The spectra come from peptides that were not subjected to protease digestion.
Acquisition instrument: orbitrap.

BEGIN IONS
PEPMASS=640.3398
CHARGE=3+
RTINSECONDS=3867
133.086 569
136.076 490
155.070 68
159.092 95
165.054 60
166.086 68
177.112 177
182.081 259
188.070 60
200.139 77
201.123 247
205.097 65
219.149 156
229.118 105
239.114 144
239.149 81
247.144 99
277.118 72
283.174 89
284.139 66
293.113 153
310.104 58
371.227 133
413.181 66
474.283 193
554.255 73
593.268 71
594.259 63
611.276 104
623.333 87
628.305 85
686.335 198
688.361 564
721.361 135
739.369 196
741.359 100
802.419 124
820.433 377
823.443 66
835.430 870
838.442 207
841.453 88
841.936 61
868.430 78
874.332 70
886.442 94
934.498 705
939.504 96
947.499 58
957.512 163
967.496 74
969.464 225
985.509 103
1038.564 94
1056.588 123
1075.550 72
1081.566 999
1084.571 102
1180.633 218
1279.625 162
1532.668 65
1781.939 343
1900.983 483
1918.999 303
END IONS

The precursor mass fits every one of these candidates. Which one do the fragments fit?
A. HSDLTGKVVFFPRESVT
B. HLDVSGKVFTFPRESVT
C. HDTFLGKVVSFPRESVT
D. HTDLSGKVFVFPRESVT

D; HTDLSGKVFVFPRESVT.

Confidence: very strong
Peak annotations: {"688.36": "y6", "835.43": "y7", "934.50": "y8", "1081.57": "y9", "1180.63": "y10", "1781.94": "y16", "239.11": "b2", "554.26": "b5", "611.28": "b6", "739.37": "b7", "838.44": "b8", "985.51": "b9", "1084.57": "b10", "201.12": "y2-H2O", "593.27": "b6-H2O", "721.36": "b7-H2O", "820.43": "b8-H2O", "967.50": "b9-H2O", "841.94": "b15-H2O++", "957.51": "a9", "1056.59": "a10", "1919.00": "p", "219.15": "int. VF-CO", "229.12": "int. DL", "247.14": "int. VF"}